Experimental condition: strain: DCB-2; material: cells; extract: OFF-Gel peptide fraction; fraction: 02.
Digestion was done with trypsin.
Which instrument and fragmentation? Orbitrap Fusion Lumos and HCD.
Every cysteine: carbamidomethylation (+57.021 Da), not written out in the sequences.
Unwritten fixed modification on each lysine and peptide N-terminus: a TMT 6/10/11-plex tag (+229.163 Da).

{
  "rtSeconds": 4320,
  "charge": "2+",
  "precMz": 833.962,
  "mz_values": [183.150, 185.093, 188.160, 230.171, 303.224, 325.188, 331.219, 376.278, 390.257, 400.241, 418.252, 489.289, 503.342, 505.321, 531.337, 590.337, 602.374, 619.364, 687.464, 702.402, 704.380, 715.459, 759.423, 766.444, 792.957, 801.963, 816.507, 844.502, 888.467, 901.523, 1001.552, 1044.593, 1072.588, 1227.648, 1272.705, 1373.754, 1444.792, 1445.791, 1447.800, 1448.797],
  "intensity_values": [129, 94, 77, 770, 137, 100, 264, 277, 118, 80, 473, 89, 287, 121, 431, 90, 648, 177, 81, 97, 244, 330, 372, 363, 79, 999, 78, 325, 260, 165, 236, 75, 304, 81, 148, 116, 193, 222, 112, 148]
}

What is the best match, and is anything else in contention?
TSIALEGM[Oxidation]NEK [confident]

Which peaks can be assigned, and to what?
376.278 = y1, 505.321 = y2, 619.364 = y3, 331.219 = b1, 418.252 = b2, 531.337 = b3, 602.374 = b4, 715.459 = b5, 844.502 = b6, 901.523 = b7, 702.402 = y4-CH4SO, 759.423 = y5-CH4SO, 888.467 = y6-CH4SO, 1001.552 = y7-CH4SO, 1072.588 = y8-CH4SO, 1272.705 = y10-CH4SO, 400.241 = b2-H2O, 1227.648 = b10-CH4SO, 303.224 = a1, 390.257 = a2, 503.342 = a3, 687.464 = a5, 816.507 = a6, 801.963 = precursor-CH4SO++, 230.171 = tag ion

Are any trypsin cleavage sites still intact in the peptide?
It has none.